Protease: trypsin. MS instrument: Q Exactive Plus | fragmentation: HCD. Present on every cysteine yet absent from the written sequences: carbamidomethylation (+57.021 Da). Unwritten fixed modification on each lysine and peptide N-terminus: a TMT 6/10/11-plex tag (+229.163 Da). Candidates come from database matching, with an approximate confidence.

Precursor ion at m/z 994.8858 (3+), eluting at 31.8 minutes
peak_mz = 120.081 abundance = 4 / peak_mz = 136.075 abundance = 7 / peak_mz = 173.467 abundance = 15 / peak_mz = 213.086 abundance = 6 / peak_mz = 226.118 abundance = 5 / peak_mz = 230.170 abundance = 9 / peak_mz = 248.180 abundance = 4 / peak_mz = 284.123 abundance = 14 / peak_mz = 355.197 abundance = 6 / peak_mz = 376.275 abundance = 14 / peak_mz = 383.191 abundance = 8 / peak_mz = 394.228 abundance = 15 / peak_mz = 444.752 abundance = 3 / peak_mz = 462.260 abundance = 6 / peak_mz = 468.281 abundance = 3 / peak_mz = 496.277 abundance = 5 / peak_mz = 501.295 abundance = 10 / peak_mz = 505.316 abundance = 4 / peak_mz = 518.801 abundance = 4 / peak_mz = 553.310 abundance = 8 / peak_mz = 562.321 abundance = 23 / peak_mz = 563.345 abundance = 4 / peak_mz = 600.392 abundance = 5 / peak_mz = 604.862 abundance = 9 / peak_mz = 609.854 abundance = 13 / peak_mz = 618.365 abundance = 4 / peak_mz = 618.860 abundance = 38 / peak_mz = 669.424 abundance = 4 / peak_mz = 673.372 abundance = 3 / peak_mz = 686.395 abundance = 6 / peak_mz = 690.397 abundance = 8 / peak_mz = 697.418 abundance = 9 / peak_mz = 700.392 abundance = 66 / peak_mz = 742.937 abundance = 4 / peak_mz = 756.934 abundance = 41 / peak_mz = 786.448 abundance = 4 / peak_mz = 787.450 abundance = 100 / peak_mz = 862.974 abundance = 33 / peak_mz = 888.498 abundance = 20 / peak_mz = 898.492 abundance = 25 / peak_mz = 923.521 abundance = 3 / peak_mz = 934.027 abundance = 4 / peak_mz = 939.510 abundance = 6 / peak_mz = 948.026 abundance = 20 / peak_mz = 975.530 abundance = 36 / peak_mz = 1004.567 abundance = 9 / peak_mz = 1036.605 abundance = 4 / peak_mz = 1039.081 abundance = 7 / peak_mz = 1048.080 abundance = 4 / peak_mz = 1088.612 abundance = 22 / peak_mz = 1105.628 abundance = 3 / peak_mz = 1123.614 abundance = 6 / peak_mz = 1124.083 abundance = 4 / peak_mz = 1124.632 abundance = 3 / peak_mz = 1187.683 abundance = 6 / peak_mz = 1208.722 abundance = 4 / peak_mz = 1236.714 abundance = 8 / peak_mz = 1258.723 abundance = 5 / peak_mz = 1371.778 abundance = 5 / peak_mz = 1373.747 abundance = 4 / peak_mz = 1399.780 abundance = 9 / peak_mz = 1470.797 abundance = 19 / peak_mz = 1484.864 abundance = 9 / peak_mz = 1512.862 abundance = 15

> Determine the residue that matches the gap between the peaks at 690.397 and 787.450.
Spacing 97.053 -> proline (P), residue mass 97.053.

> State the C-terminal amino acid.
Lysine (K)

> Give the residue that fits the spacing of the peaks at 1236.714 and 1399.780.
Subtraction gives 163.066, which matches the residue mass of tyrosine (Y) (163.063).

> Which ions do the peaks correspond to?
- y1, 376.275
- y2, 505.316
- y4, 690.397
- y5, 787.450
- y5++, 394.228
- y6, 888.498
- y6++, 444.752
- y7, 975.530
- y8, 1088.612
- y9, 1187.683
- y10, 1258.723
- y11, 1373.747
- y12, 1470.797
- b2, 501.295
- b4, 697.418
- b6, 923.521
- b6++, 462.260
- b7, 1036.605
- b7++, 518.801
- b8++, 562.321
- b9, 1236.714
- b9++, 618.860
- b10, 1399.780
- b10++, 700.392
- b11, 1512.862
- b11++, 756.934
- b13++, 862.974
- b14++, 898.492
- b15++, 948.026
- b16++, 1004.567
- b17++, 1048.080
- y4-NH3, 673.372
- b8-H2O, 1105.628
- b8-H2O++, 553.310
- b9-H2O++, 609.854
- b15-NH3++, 939.510
- b17-H2O++, 1039.081
- a4, 669.424
- a9, 1208.722
- a10, 1371.778
- a11, 1484.864
- DP internal, 213.086
- PQ internal, 226.118
- PDA internal, 284.123
- PDAV internal, 383.191
- PDAVL internal, 496.277
- imm. Y, 136.075
- whole tag, 230.170

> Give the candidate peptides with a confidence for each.
RDPVPELSIYLPDAVLSTPQGEK - 99%

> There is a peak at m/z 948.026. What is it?
The m/z 948.026 peak is b15++, meaning the first 15 residues (RDPVPELSIYLPDAV), charge 2+.

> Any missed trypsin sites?
1 missed: after R1.

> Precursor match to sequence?
Taking 994.8899 as the calculated m/z, the error equals -4.1 ppm.